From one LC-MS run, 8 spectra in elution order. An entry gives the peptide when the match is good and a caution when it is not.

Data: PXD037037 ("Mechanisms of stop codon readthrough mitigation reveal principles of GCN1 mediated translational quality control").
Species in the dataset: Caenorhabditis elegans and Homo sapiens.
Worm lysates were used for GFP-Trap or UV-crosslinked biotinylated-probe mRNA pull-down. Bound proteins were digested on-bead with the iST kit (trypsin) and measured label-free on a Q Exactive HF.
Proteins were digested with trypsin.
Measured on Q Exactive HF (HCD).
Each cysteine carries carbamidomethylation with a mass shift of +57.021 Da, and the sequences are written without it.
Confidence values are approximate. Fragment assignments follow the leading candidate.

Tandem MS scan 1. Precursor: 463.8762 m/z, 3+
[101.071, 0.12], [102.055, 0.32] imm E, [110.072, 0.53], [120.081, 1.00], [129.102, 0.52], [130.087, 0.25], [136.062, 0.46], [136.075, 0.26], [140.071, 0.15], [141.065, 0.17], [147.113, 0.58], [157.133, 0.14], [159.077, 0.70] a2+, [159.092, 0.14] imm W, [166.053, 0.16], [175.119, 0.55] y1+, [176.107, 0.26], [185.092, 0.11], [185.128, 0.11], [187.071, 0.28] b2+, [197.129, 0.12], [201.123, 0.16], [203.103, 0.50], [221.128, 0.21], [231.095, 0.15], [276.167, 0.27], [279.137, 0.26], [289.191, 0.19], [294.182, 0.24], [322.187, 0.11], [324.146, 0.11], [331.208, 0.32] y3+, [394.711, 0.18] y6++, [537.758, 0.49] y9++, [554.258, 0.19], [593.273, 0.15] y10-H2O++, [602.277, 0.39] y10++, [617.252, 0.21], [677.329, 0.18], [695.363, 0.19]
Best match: DAEGNDRWDGVR
Assignment confidence: very likely
Matched intensity: 31%; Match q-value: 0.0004

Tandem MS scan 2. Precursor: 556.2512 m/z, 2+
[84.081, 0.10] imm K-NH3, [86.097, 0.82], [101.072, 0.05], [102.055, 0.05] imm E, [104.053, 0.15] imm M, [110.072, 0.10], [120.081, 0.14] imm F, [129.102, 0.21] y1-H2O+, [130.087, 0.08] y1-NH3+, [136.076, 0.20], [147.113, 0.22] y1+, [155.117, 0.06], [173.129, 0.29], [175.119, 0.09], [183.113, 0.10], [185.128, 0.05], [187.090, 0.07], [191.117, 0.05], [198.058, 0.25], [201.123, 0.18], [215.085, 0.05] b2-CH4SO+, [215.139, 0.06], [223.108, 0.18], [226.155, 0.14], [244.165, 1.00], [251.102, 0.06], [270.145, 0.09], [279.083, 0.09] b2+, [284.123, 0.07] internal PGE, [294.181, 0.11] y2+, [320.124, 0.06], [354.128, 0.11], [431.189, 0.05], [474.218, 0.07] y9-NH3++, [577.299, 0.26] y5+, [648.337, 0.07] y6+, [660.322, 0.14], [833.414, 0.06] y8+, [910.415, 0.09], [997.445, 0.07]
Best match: M[+15.9949]MNAAPGEFK
Assignment confidence: toss-up
Alternative assignments: MM[+15.9949]NAAPGEFK - toss-up
The site of the modification is ambiguous.

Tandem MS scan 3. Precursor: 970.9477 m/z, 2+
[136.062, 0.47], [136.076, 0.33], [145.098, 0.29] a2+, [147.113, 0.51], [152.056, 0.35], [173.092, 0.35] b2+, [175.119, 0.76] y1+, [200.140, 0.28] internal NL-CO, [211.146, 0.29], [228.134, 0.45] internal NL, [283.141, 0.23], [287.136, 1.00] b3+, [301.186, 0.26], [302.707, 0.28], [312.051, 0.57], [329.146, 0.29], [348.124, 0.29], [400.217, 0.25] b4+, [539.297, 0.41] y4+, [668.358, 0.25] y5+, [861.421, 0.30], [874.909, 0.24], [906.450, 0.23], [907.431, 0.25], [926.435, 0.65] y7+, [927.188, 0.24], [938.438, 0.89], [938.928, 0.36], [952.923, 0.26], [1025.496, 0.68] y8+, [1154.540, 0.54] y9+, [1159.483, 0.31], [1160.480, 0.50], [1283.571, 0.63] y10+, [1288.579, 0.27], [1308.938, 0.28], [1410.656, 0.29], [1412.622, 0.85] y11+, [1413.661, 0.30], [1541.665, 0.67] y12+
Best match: TANLEEEEVEEEHVQR
Assignment confidence: near certain
Matched intensity: 48%; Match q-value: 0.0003

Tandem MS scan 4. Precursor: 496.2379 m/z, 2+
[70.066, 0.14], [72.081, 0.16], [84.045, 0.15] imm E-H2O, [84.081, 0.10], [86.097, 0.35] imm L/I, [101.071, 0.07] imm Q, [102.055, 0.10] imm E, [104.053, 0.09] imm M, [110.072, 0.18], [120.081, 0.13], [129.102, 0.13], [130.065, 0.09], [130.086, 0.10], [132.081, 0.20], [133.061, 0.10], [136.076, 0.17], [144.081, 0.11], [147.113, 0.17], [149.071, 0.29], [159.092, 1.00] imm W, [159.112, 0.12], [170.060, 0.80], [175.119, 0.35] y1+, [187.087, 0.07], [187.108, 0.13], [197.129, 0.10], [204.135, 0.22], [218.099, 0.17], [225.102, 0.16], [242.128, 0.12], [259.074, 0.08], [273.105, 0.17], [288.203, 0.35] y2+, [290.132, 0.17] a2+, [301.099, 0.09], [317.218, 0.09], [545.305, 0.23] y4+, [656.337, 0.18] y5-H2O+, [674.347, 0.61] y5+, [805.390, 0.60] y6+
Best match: WMEQEIR
Assignment confidence: near certain
Matched intensity: 49%; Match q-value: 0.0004

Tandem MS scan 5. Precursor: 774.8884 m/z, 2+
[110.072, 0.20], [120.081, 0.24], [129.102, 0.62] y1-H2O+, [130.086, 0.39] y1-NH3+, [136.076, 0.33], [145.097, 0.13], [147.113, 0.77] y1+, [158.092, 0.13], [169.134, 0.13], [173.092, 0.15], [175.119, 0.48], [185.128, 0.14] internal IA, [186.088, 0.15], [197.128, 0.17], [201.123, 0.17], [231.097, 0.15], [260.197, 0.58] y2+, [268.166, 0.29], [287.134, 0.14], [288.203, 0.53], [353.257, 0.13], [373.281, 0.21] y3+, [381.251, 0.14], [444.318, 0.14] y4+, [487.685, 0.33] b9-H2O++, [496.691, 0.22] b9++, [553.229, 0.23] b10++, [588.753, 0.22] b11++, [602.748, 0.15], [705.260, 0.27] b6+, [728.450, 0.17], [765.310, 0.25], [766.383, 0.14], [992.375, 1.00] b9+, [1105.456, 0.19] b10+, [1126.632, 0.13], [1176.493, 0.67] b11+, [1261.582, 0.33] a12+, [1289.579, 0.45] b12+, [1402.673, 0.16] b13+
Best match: RDCTGDASEIALLK
Assignment confidence: very likely
Matched intensity: 61%; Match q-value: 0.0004

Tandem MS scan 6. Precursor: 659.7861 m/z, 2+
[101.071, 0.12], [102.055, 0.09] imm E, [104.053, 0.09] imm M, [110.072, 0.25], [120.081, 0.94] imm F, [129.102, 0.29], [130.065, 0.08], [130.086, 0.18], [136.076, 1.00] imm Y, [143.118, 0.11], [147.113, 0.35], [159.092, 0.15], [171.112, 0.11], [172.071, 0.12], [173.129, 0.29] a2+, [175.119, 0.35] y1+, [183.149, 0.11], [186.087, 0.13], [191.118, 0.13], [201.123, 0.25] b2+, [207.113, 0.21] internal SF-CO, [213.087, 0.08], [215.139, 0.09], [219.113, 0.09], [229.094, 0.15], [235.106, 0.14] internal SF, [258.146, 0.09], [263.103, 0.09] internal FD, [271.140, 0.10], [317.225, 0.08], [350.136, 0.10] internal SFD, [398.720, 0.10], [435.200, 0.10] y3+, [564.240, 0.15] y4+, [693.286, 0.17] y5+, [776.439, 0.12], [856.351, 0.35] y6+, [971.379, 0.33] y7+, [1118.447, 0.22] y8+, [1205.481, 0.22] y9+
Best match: LSFDYEEMER
Assignment confidence: near certain
Matched intensity: 63%; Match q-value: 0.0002

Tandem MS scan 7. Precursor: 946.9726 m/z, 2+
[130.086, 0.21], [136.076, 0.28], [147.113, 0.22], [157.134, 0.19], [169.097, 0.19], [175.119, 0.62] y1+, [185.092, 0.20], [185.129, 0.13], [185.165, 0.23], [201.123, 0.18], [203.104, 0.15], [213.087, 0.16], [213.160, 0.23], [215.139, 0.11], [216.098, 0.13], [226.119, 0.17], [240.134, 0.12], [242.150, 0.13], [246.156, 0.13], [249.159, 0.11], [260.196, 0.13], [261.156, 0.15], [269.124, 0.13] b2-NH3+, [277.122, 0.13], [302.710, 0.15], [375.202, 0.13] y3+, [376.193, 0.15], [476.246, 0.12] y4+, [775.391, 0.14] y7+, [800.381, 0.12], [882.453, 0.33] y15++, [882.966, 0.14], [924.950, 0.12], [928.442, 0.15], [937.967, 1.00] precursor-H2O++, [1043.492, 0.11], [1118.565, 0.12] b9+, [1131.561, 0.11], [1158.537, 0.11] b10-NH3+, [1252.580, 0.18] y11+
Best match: ERELLNSFEGLETAER
Assignment confidence: very likely
Matched intensity: 38%; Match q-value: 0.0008

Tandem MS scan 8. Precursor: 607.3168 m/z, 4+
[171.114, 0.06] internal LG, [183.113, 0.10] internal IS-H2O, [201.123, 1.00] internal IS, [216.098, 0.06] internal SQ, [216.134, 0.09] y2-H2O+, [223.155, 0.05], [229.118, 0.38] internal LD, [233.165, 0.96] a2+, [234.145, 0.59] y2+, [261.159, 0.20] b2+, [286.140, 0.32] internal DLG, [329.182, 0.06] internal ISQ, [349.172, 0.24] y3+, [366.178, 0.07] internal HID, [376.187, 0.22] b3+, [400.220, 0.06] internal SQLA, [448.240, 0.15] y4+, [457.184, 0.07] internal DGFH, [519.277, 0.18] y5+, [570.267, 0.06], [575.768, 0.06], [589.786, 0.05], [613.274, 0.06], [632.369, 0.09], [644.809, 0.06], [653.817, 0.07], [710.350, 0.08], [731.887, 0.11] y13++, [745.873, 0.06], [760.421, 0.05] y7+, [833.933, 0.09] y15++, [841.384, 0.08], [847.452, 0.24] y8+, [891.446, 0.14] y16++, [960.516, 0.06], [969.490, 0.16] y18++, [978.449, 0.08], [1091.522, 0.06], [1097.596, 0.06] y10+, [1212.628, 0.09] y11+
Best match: FLDLGVDGFHIDHISQLAVDSK
Assignment confidence: near certain
Matched intensity: 86%; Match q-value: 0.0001